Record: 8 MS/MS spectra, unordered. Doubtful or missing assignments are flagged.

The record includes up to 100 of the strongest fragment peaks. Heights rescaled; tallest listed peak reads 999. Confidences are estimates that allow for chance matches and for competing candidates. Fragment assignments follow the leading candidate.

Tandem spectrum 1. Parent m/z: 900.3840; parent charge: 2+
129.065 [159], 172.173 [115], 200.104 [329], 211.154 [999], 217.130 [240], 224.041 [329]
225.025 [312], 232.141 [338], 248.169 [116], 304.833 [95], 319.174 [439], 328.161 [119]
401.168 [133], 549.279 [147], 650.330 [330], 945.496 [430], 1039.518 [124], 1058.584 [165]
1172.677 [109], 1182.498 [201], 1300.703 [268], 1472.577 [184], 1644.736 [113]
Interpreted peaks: none made
Shortlist: no peptide assigned

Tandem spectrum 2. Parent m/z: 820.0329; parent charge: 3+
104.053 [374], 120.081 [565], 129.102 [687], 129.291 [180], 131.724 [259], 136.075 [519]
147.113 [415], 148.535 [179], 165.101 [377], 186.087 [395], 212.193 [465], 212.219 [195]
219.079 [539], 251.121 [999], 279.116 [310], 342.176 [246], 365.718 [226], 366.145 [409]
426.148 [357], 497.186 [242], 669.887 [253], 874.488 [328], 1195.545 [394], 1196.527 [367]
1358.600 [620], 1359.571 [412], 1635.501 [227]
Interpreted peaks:
y11 1195.55
y12 1358.60
b2 279.12
b3 426.15
b4 497.19
a2 251.12
int(NA) 186.09
int(M[Oxidation]A) 219.08
int(GVNA) 342.18
int(FM[Oxidation]A) 366.15
Imm-M 104.05
Imm-F 120.08
Imm-Y 136.08
Shortlist:
#1 MFM[Oxidation]AYGVNAVYGTDKSESAMNR	tentative

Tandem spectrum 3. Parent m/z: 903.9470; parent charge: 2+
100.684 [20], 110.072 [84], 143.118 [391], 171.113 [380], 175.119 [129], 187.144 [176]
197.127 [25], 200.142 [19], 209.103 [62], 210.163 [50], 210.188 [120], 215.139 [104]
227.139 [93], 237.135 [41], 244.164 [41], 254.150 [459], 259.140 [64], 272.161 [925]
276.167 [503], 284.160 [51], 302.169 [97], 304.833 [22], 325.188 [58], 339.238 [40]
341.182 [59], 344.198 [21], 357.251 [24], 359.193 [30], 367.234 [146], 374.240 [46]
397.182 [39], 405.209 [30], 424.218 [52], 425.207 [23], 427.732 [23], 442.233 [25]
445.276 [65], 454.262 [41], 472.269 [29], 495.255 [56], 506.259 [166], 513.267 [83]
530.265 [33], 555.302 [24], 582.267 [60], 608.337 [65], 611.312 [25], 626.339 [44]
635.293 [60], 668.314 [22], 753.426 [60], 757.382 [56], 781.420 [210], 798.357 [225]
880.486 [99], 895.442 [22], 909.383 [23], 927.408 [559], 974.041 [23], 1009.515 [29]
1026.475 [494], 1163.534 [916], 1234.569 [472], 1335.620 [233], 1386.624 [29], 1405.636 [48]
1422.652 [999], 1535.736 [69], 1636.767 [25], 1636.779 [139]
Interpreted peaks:
y1 175.12
y2 276.17
y3 405.21
y4 506.26
y5 635.29
y6 798.36
y7 927.41
y8 1026.48
y9 1163.53
y9++ 582.27
y10 1234.57
y11 1335.62
y11++ 668.31
y12 1422.65
y13 1535.74
y14 1636.78
b2 171.11
b3 272.16
b8 781.42
b9 880.49
y2-NH3 259.14
y12-NH3 1405.64
b3-H2O 254.15
b4-H2O 367.23
b5-H2O 454.26
a2 143.12
a3 244.16
a8 753.43
precursor-NH3++ 895.44
int(IT-CO) 187.14
int(IT-H2O) 197.13
int(AH) 209.10
int(IT) 215.14
int(HV) 237.14
int(TIS-H2O) 284.16
int(TIS) 302.17
int(STAH) 397.18
Imm-H 110.07
Shortlist:
#1 GITISTAHVEYETETR	firm
Share of listed intensity explained: 87%

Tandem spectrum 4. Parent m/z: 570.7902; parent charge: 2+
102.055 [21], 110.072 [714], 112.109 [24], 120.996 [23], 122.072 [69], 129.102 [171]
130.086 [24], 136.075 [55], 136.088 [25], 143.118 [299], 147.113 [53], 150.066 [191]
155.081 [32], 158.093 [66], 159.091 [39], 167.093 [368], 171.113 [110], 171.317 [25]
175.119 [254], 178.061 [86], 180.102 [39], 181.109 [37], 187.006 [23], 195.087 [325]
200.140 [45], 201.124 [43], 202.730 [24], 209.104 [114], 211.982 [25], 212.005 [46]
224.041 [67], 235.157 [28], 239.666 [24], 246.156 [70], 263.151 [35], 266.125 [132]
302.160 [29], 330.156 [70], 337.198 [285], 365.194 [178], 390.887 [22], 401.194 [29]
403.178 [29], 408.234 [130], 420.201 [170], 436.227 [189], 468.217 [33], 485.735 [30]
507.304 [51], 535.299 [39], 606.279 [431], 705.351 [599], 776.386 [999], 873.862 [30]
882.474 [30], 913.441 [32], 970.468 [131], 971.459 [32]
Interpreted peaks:
y1 175.12
y2 246.16
y3 420.20
y4 606.28
y5 705.35
y6 776.39
y7 913.44
y8 970.47
y8++ 485.74
b2 171.11
b4 365.19
b5 436.23
b6 535.30
y1-NH3 158.09
y3-NH3 403.18
a2 143.12
a3 200.14
a4 337.20
a5 408.23
a6 507.30
int(GH-CO) 167.09
int(HA-CO) 181.11
int(GH) 195.09
int(HA) 209.10
int(GHA) 266.13
Imm-H 110.07
Imm-W 159.09
Shortlist:
#1 GLGHAVWC[+71.0371]AR	good

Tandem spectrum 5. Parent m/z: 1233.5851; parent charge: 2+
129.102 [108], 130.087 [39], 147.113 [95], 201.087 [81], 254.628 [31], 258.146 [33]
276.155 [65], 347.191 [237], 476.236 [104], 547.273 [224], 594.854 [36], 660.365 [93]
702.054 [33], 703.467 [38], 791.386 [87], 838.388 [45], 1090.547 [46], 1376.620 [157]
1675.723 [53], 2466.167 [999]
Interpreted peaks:
y1 147.11
y2 276.16
y3 347.19
y4 476.24
y5 547.27
y6 660.37
y7 791.39
y10 1090.55
b13 1376.62
b16++ 838.39
y1-H2O 129.10
y1-NH3 130.09
y2-H2O 258.15
precursor 2466.17
int(AE) 201.09
Shortlist:
#1 TGTQSVDRESLSDVAEMLAEAEK	good
Share of listed intensity explained: 93%

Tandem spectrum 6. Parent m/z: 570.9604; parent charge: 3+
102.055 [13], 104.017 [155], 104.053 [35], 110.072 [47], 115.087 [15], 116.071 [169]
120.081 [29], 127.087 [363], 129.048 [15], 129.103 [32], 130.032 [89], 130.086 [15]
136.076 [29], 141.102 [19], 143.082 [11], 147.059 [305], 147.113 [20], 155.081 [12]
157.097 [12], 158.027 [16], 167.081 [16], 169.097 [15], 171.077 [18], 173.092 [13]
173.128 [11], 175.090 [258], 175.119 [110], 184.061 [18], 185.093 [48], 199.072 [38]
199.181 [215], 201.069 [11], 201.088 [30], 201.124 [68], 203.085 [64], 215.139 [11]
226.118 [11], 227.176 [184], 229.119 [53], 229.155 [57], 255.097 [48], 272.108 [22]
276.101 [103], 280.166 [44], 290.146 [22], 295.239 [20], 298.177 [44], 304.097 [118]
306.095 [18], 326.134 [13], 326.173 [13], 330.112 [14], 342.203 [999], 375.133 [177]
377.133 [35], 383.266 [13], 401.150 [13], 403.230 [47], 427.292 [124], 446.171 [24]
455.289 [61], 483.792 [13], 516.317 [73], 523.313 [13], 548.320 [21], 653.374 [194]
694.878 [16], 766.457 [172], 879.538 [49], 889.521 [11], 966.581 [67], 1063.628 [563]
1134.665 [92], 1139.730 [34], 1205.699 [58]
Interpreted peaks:
y1 175.12
y2 290.15
y3 403.23
y4 516.32
y5 653.37
y6 766.46
y7 879.54
y8 966.58
y8++ 483.79
y9 1063.63
y10 1134.67
y11 1205.70
b2 203.09
b3 377.13
y9-H2O++ 523.31
a2 175.09
int(PSI-H2O) 280.17
int(PSI) 298.18
int(LLD) 342.20
int(C[+71.0371]EA) 375.13
int(C[+71.0371]EAA) 446.17
int(PSIIH) 548.32
Imm-E 102.06
Imm-M 104.05
Imm-H 110.07
Shortlist:
#1 AMC[+71.0371]EAAPSIIHLLDR	good

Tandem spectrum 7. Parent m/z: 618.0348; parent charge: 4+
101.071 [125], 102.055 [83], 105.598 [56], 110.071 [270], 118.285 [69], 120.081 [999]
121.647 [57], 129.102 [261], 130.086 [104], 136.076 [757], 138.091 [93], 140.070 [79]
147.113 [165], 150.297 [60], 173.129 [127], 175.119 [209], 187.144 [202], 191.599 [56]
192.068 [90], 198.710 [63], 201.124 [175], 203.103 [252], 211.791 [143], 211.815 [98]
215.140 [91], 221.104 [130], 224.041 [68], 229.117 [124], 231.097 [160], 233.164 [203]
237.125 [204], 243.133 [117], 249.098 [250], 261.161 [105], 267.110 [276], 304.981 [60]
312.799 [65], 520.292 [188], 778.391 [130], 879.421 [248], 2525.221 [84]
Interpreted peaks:
y1 175.12
y4 520.29
y7 879.42
b2 267.11
b2-H2O 249.10
a1 102.06
int(IT-CO) 187.14
int(TE-CO) 203.10
int(IT) 215.14
int(TE) 231.10
Imm-Q 101.07
Imm-H 110.07
Imm-F 120.08
Imm-Y 136.08
Shortlist:
#1 EHPARDMQDSFYITEETLMR	good
Share of listed intensity explained: 58%

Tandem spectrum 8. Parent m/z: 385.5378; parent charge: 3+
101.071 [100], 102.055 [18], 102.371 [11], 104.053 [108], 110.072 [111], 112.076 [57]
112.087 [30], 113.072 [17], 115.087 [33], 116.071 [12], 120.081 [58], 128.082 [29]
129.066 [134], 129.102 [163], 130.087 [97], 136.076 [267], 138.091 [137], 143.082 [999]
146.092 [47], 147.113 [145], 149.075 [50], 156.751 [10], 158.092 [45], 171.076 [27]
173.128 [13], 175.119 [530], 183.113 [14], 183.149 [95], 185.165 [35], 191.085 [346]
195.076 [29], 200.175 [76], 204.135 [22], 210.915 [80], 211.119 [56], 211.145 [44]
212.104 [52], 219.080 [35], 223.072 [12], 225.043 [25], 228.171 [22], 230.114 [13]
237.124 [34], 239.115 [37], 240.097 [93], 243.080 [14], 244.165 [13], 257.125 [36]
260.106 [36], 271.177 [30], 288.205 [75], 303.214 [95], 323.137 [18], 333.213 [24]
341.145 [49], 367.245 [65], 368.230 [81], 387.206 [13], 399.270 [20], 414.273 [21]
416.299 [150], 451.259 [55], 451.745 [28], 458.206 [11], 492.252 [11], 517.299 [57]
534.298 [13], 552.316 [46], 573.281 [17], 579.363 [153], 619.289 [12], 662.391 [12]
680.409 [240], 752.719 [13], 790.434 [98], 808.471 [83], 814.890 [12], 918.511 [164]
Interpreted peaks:
y1 147.11
y2 303.21
y3 416.30
y4 579.36
y5 680.41
y6 808.47
b2 219.08
y1-H2O 129.10
y1-NH3 130.09
y3-NH3 399.27
y7-H2O 918.51
a2 191.09
Imm-Q 101.07
Imm-M 104.05
Imm-R-NH3 112.09
Imm-Y 136.08
Shortlist:
#1 SMQQTYIRK	firm
Share of listed intensity explained: 36%

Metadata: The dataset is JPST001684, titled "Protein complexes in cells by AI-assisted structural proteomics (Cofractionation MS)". Origin (species): Bacillus subtilis subsp. subtilis str. 168. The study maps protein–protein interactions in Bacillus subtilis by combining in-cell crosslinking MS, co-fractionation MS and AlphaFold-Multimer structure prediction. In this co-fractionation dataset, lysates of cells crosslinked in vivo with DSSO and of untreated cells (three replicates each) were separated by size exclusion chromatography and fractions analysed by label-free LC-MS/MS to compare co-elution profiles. Proteins were proteolysed with trypsin. The measurements were made on Q Exactive.